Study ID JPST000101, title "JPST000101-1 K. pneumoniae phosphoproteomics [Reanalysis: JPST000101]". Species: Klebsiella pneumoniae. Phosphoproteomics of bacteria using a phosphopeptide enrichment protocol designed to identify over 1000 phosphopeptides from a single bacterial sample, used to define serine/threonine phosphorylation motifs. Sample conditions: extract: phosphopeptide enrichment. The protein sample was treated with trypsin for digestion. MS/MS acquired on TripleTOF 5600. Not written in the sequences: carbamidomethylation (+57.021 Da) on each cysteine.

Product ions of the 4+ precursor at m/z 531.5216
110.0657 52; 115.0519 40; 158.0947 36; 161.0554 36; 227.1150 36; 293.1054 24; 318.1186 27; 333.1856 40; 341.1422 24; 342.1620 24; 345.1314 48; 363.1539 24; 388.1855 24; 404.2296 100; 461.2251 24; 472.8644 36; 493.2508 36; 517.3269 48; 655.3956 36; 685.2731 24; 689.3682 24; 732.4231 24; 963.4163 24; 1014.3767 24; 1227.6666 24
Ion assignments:
y4	404.2296
y3	333.1856
y1-NH3	158.0947
b4	493.2508
y7	689.3682
Rank 1: NQHIVRPENSASTGDIAASR (60%)
Neutral mass: 2122.057 Da